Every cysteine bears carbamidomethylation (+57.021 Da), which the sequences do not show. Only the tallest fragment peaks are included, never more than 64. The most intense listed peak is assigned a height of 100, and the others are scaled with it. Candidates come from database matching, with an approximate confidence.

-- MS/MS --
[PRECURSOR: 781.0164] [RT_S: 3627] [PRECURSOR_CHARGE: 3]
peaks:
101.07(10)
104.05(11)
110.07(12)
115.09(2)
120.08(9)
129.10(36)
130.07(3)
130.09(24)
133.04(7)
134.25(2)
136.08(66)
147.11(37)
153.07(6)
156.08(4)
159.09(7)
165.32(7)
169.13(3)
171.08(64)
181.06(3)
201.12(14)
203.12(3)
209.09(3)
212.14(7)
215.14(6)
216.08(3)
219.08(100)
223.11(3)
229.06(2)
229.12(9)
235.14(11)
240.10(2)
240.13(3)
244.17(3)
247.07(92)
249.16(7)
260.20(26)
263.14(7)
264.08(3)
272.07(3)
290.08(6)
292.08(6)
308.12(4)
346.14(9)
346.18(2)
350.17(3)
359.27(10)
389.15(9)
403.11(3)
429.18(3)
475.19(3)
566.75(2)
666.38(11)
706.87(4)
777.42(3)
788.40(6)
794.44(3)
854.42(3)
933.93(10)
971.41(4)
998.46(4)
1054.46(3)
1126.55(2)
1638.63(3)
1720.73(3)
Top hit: DMVECMYGRNYQQGSYVIK - 99%
Modifications: only the fixed ones
Formula: C100H153N27O32S3
Monoisotopic mass: 2340.0337 Da
Matched intensity: 74%
Bond coverage: 10 of 18
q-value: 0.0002
Protein: cGMP-dependent protein kinase (Prkg2, Q8CAH8)
Protein positions: 179-197
Organism: Mus musculus
Stretches of unproven order: D1-M2, C5-M6, G8-Q12, G14-Y16
Fragment matches: 147.11 -> y1; 260.20 -> y2; 359.27 -> y3; 666.38 -> y6; 794.44 -> y7; 706.87 -> y12²⁺; 788.40 -> y13²⁺; 933.93 -> y15²⁺; 998.46 -> y16²⁺; 247.07 -> b2; 346.14 -> b3; 475.19 -> b4; 129.10 -> y1-H2O; 130.09 -> y1-NH3; 777.42 -> y7-NH3; 229.06 -> b2-H2O; 219.08 -> a2; 201.12 -> VE-CO internal; 229.12 -> VE internal; 235.14 -> YV-CO internal; 263.14 -> YV internal; 264.08 -> CM-CO internal; 272.07 -> EC-H2O internal; 290.08 -> EC internal; 292.08 -> CM internal; 308.12 -> GSY internal; 350.17 -> SYV internal; 389.15 -> VEC internal; 101.07 -> immonium Q; 104.05 -> immonium M; 133.04 -> immonium C(cam); 136.08 -> immonium Y

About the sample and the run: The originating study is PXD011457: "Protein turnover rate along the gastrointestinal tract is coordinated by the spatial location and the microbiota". Sample: Mus musculus. Conditions of this sample: fraction: SAX fraction pH 3. The sample was digested using trypsin. The fragments were produced by HCD.